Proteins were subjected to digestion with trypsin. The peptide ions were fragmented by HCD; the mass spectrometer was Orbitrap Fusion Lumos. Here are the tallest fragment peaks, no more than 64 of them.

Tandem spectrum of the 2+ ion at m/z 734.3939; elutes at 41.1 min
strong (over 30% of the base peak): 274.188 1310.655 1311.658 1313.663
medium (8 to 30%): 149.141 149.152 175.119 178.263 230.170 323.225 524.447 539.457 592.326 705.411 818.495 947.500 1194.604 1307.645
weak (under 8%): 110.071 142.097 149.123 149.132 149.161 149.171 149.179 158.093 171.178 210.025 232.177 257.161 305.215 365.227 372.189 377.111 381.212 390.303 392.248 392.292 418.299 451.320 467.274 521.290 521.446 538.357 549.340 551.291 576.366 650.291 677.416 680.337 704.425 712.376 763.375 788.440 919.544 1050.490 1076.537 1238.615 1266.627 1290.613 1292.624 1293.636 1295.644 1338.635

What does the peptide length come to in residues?
Number of residues: 10.

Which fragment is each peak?
y1-NH3+ 158.093
y1+ 175.119
y2-NH3+ 257.161
y2+ 274.188
whole tag 305.215
y3-NH3+ 372.189
internal TC(+57.02)D 377.111
b1+ 392.248
b2+ 521.290
b3+ 592.326
y5+ 650.291
a4+ 677.416
b4+ 705.411
y6+ 763.375
b5+ 818.495
b6+ 919.544
y8+ 947.500
y9+ 1076.537
b8+ 1194.604

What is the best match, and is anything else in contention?
(+304.21)-SEAILTC(+57.02)DVR - 99%

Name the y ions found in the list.
y1, y2, y5, y6, y8 and y9.

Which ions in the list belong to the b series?
b1, b2, b3, b4, b5, b6 and b8.